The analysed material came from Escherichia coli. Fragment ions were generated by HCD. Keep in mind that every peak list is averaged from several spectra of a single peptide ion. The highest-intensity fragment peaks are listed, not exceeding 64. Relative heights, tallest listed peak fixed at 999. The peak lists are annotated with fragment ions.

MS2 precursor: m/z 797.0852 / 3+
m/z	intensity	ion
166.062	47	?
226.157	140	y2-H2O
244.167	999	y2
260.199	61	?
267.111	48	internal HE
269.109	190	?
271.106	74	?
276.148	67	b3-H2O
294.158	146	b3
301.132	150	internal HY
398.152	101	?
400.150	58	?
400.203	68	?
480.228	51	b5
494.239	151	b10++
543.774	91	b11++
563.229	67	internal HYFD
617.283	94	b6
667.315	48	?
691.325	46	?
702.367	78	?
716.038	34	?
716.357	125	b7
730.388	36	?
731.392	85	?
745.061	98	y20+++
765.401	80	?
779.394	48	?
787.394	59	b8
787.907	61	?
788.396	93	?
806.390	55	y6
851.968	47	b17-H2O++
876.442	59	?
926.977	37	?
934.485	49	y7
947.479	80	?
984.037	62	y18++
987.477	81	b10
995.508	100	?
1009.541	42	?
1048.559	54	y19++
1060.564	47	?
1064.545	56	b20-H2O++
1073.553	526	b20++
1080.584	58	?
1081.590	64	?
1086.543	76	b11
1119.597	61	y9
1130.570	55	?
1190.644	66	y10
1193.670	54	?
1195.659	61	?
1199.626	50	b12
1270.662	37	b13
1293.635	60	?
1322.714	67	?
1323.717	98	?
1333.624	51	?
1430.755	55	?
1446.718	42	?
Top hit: GVHEGHVAAEVIAGKKHYFDPK (0.99)
Modified residues: none
Chemical formula: C109H165N31O30
Backbone bonds with an ion: 14 of 21
Source protein: Dihydrolipoyl dehydrogenase (lpdA, P0A9P0)
Protein's organism: Escherichia coli
Residues whose order the peaks leave open: G1-V2, A9-E10, G14-K15, H17-D20, P21-K22